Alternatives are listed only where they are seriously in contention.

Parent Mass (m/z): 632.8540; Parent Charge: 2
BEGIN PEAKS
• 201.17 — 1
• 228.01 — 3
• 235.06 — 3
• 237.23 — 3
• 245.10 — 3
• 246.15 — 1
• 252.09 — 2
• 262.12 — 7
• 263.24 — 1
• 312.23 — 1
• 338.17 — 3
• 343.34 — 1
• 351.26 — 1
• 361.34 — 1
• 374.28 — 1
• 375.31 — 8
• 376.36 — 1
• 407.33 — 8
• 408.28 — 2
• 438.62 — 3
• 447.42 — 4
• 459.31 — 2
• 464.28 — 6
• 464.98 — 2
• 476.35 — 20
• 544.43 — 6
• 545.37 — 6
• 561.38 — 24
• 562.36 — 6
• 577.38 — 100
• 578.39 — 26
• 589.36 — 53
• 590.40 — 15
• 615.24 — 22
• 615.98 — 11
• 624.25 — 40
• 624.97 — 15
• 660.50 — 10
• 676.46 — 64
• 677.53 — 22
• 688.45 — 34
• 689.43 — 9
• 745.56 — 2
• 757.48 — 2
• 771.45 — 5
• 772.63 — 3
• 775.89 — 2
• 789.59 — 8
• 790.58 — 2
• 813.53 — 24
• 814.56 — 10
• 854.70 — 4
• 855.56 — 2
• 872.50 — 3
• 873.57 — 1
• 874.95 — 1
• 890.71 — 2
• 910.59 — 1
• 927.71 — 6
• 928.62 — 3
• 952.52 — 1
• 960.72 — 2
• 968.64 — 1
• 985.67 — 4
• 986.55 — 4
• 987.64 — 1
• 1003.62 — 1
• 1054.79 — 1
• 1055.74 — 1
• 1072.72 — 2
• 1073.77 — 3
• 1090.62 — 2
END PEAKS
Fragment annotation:
m/z 245.10: y2-NH3
m/z 262.12: y2
m/z 338.17: b3
m/z 375.31: y3
m/z 376.36: y3 iso1
m/z 407.33: y7 2+
m/z 464.28: y8 2+
m/z 476.35: y4
m/z 561.38: a5
m/z 577.38: y5
m/z 578.39: y5 iso1
m/z 589.36: b5
m/z 590.40: b5 iso1
m/z 624.25: p-H2O 2+
m/z 660.50: a6
m/z 676.46: y6
m/z 677.53: y6 iso1
m/z 688.45: b6
m/z 689.43: b6 iso1
m/z 771.45: b7-H2O
m/z 772.63: b7-H2O iso1
m/z 789.59: b7
m/z 790.58: b7 iso1
m/z 813.53: y7
m/z 814.56: y7 iso1
m/z 872.50: b8-H2O
m/z 927.71: y8
m/z 928.62: y8 iso1
m/z 985.67: b9-H2O
m/z 1003.62: b9
m/z 1072.72: b10-H2O
m/z 1073.77: b10-NH3
m/z 1090.62: b10
Sequence: [-17.0265]-QLLNHVTTLSR - 99%
Mods: cyclisation to pyroglutamate on the N-terminus | Mass error: -0.1 ppm | Matched intensity: 80% | Cleavages seen: 8 of 10 | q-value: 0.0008

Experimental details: Species sampled: Populus tremula x Populus alba. The sample: strain: INRA 717-1B4; material: leaf; extract: chitin bead affinity pull-down, SDS-PAGE gel slice in-gel tryptic digest. The peptides result from digestion with trypsin. The measurements were made on LTQ Orbitrap Velos. Fragment tolerance: 0.5 m/z.